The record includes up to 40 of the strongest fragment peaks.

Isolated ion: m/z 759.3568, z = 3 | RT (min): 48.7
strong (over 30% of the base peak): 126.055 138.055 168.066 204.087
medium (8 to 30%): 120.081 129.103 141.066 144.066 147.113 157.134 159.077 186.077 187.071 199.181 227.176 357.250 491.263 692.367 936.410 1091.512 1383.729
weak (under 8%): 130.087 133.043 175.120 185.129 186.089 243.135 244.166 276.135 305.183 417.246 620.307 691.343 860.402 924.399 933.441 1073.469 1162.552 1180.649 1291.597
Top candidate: HAN(+1095.40)WTLTPLK (good)
Modified residues: an N-glycan of composition HexNAc3Hex3 on N3
Calculated mass: 2275.0366 Da
Share of listed intensity explained: 54%
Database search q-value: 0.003
Observed mass: 2275.049 Da
Residues whose order the peaks leave open: H1-T7, P8-L9
Interpreted peaks: y1 = 147.113 | y3 = 357.250 | y1-H2O = 129.103 | y1-NH3 = 130.087 | HexNAc fragment = 138.055 | HexNAc fragment = 144.066 | HexNAc-2H2O = 168.066 | HexNAc-H2O = 186.077 | HexNAc = 204.087 | Y1^2 = 692.367 | Y0 = 1180.649 | Y1 = 1383.729 | int AN = 186.089

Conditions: Proteins were cut into peptides with trypsin. Tandem mass spectra were obtained on Q Exactive by means of HCD fragmentation.